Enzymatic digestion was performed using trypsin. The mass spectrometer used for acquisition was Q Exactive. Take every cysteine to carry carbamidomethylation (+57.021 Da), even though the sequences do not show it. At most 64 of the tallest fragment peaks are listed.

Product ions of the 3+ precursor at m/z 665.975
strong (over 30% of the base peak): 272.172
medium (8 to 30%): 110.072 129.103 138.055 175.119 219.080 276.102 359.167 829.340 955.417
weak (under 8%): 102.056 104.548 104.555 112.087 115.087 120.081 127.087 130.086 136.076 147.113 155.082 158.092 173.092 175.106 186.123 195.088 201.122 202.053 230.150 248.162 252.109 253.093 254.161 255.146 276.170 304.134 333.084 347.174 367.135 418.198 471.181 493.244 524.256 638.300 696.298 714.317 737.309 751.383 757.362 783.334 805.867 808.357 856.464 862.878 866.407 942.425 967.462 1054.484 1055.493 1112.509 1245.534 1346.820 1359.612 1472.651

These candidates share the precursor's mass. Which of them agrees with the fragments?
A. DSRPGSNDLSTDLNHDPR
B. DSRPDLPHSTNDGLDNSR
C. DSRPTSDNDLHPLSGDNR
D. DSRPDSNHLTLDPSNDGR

DSRPGSNDLSTDLNHDPR, candidate A. Ion matches (b and y): 15 for A, 2 for B, 2 for C and 3 for D.

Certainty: 99%
Peak identities:
- 110.072: immonium H
- 112.087: immonium R-NH3
- 127.087: int. PG-CO
- 155.082: int. PG
- 158.092: y1-NH3
- 175.119: y1
- 201.122: int. LS
- 252.109: int. NH
- 253.093: int. HD
- 254.161: y2-H2O
- 255.146: y2-NH3
- 272.172: y2
- 359.167: b3
- 367.135: int. NHD
- 471.181: int. PGSND
- 524.256: y4
- 638.300: y5
- 696.298: b7-H2O
- 714.317: b7
- 751.383: y6
- 829.340: b8
- 862.878: b16^2
- 866.407: y7
- 942.425: b9
- 967.462: y8
- 1054.484: y9
- 1055.493: y9 13C
- 1112.509: b11-H2O
- 1245.534: b12
- 1472.651: b14